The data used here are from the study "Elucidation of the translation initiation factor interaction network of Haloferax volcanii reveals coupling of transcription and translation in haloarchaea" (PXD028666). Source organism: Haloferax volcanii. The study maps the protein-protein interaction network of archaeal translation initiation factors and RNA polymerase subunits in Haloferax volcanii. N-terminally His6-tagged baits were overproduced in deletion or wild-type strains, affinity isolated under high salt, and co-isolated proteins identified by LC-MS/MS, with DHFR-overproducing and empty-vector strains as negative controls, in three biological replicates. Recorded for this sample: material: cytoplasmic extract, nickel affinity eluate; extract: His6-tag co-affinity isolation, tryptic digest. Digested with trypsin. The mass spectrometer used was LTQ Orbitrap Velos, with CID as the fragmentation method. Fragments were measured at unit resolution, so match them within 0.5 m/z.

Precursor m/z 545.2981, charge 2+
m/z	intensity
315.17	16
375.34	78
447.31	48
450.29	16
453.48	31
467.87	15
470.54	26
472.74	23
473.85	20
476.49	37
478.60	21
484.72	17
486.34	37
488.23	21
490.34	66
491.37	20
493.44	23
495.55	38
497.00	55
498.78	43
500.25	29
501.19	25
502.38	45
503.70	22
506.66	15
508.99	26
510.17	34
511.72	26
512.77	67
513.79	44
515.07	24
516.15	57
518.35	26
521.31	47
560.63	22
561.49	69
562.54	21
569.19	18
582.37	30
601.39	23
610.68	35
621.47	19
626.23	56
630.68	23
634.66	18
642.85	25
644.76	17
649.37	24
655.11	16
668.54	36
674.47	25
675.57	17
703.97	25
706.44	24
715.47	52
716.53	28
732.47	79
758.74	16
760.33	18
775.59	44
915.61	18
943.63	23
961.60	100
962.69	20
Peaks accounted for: 375.34 = y3, 490.34 = y4, 561.49 = y5, 674.47 = y6, 775.59 = y7, 961.60 = y9, 315.17 = b3, 715.47 = b7, 915.61 = b9, 943.63 = y9-H2O, 582.37 = b6-H2O, 491.37 = y4 M+1, 562.54 = y5 M+1, 716.53 = b7 M+1, 962.69 = y9 M+1
Possible identities:
1. KGETLADTVR 0.99
Bond coverage: 7 of 9; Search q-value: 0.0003; Neutral mass: 1088.582 Da